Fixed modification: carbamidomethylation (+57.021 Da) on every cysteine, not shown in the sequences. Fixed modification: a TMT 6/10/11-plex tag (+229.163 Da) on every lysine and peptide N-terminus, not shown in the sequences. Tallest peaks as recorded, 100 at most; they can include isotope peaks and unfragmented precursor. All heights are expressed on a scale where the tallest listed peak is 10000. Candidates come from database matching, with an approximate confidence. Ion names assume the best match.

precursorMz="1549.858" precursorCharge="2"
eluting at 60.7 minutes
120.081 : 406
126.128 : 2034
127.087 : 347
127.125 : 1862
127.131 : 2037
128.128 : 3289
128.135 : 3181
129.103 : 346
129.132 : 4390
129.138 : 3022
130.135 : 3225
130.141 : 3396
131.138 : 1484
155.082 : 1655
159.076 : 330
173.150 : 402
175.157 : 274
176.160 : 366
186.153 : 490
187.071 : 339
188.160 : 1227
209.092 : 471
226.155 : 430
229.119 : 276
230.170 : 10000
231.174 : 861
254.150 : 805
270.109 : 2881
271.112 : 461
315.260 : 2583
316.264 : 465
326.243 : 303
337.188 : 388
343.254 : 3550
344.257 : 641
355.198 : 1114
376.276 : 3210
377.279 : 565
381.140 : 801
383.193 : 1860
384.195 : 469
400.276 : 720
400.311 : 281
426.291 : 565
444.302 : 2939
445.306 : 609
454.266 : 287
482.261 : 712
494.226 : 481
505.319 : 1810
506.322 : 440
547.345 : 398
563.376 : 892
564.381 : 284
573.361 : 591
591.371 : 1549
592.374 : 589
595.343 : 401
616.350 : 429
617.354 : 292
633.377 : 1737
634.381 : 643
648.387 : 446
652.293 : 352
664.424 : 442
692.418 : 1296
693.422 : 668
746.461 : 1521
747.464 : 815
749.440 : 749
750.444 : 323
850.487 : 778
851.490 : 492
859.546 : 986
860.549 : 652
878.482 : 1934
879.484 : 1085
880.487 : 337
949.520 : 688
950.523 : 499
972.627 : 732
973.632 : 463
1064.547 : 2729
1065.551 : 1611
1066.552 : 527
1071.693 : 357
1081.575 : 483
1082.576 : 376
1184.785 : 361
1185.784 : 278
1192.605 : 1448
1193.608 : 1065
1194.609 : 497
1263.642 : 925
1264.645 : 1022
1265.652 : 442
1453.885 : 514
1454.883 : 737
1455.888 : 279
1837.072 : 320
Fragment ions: 376.276 = y1 +K, 505.319 = y2 +E, 633.377 = y3 +Q, 746.461 = y4 +L, 859.546 = y5 +L, 972.627 = y6 +L, 1071.693 = y7 +V, 1184.785 = y8 +I, 1453.885 = y11 +PGD, 343.254 = b1 +I, 444.302 = b2 +T, 591.371 = b3 +F, 692.418 = b4 +T, 749.440 = b5 +G, 878.482 = b6 +E, 949.520 = b7 +A, 1064.547 = b8 +D, 1192.605 = b9 +Q, 1263.642 = b10 +A, 616.350 = y3-NH3, 426.291 = b2-H2O, 573.361 = b3-H2O, 315.260 = a1, 563.376 = a3, 664.424 = a4, 850.487 = a6, 127.087 = internal PG-CO, 155.082 = internal PG, 159.076 = internal TG, 187.071 = internal GE, 229.119 = internal VE, 254.150 = internal PGV, 270.109 = internal PGD, 326.243 = internal IVL, 383.193 = internal PGVE, 482.261 = internal PGDIV, 595.343 = internal PGDIVL, 120.081 = imm F, 230.170 = whole tag, 126.128 = reporter, 127.125 = reporter, 127.131 = reporter, 128.128 = reporter, 128.135 = reporter, 129.132 = reporter, 129.138 = reporter, 130.135 = reporter, 130.141 = reporter, 131.138 = reporter, 231.174 = whole tag 13C, 271.112 = internal PGD 13C, 316.264 = a1 13C, 344.257 = b1 13C, 377.279 = y1 13C, 384.195 = internal PGVE 13C, 445.306 = b2 13C, 506.322 = y2 13C, 564.381 = a3 13C, 592.374 = b3 13C, 617.354 = y3-NH3 13C, 634.381 = y3 13C, 693.422 = b4 13C, 747.464 = y4 13C, 750.444 = b5 13C, 851.490 = a6 13C, 860.549 = y5 13C, 879.484 = b6 13C, 880.487 = b6 13C2, 950.523 = b7 13C, 973.632 = y6 13C, 1065.551 = b8 13C, 1066.552 = b8 13C2, 1185.784 = y8 13C, 1193.608 = b9 13C, 1194.609 = b9 13C2, 1264.645 = b10 13C, 1265.652 = b10 13C2, 1454.883 = y11 13C, 1455.888 = y11 13C2
Best hit: ITFTGEADQAPGVEPGDIVLLLQEK
Match probability: 0.99
Chemical formula: C134[13C]8H230N30[15N]2O44
Theoretical neutral mass: 3097.6953 Da
Matched intensity: 91%
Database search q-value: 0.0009
Source protein: DnaJ homolog subfamily A member 2 (Dnaja2, Q9QYJ0)
Location: 231-255
Observed mass: 3097.701 Da
Order not shown by the fragments: P11-E14, P15-D17

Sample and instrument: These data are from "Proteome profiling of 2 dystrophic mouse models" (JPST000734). Sample source (organism): Mus musculus. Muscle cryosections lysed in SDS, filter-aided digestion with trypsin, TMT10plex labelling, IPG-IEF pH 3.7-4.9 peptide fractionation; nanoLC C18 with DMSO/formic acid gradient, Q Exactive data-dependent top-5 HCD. The sample: strain: C57BL/6 background; material: tibialis anterior muscle; health: mixed: healthy and Duchenne muscular dystrophy models; multiplexed genotypes: wild type, mdx, mdx52 (3 mice each); fraction: IEF fraction 08. Digestion was done with trypsin. How were the spectra acquired? On Q Exactive, using HCD.